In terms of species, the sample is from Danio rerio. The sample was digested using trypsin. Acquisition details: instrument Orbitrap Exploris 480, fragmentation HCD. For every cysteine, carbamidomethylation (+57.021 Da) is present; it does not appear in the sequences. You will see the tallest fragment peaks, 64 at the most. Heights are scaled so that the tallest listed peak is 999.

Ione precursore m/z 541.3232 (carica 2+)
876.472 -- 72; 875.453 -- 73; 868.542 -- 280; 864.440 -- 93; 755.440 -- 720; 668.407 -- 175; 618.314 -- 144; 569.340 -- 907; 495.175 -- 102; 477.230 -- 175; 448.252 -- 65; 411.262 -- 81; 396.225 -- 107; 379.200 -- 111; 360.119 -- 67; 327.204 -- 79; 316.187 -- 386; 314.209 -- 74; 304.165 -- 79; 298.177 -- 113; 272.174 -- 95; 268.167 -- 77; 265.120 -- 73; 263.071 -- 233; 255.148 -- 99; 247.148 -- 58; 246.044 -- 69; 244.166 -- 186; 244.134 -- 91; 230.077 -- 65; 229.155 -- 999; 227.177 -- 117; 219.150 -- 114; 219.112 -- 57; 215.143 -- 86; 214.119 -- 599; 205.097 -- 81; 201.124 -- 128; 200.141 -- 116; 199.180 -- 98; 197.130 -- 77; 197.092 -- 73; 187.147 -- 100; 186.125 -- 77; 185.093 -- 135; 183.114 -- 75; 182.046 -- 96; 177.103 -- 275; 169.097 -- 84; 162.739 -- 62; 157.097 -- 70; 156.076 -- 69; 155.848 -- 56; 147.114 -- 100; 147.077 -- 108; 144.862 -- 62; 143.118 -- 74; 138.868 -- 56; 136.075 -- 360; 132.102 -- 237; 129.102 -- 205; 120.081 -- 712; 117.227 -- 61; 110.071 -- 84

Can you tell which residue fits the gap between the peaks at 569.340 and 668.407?
A gap of 99.067 fits valine (V), residue mass 99.068.

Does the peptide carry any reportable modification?
No, there is none to report.

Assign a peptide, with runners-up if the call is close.
VNISVPSLPR (confidence 99%)

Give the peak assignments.
a2 186.125, b2-NH3 197.092, b2 214.119, y2-NH3 255.148, y2 272.174, internal PSL 298.177, b3 327.204, b4-H2O 396.225, y5 569.340, y6 668.407, y7 755.440, y8 868.542